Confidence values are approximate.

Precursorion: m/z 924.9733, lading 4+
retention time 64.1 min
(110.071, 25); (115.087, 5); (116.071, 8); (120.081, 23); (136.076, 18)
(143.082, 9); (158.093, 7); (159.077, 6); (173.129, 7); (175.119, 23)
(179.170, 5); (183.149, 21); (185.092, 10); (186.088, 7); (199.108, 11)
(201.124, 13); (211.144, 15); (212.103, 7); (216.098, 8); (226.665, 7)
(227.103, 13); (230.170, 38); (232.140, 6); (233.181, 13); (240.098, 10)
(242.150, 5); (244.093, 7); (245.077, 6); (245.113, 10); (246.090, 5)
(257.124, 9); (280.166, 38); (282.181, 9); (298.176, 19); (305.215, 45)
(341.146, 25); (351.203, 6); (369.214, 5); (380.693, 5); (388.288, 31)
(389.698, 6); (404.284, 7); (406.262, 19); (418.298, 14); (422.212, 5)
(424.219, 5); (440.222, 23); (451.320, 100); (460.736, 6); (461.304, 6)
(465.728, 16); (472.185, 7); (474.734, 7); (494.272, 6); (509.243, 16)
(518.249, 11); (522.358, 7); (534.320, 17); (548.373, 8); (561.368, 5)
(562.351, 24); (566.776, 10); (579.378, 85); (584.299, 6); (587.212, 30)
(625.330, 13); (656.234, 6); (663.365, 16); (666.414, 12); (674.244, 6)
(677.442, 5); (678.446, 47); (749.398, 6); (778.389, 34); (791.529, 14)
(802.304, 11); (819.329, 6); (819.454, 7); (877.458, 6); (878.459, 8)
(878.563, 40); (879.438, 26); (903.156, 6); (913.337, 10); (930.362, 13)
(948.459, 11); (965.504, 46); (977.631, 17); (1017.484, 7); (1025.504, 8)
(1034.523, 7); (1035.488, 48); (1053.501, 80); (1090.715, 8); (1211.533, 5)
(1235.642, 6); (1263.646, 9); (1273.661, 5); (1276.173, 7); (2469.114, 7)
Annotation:
y1 451.32
y2 579.38
y3 678.45
y4 791.53
y5 878.56
y6 977.63
y7 1090.72
b1 406.26
b2 534.32
b3 663.37
b4 778.39
b5 879.44
b7 1053.50
b9 1263.65
y2-H2O 561.37
y2-NH3 562.35
b6-H2O 948.46
b7-H2O 1035.49
a7 1025.50
a9 1235.64
int(AGQ) 257.12
int(SPL-H2O) 280.17
int(SPL) 298.18
int(PEN) 341.15
int(PLSA) 369.21
int(PENM) 472.19
int(PENMD) 587.21
int(PENMDS) 674.24
whole tag 305.22
Candidate: [TMTpro]-TQEDTSSPLSAAGQPENMDSQQLVSLVQK[TMTpro] - 0.99
PTMs: a TMTpro tag on the N-terminus and a TMTpro tag on K29 | Calculated mass: 3695.8809 Da | Precursor mass error: -4.6 ppm | Share of listed intensity explained: 51% | Source protein: Transformation/transcription domain-associated protein (TRRAP, Q9Y4A5) | Location: 3785-3813 | Taxon: Homo sapiens

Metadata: The analysed material came from Homo sapiens. The sample was digested using trypsin. Precursors were fragmented using HCD; instrument: Orbitrap Exploris 480.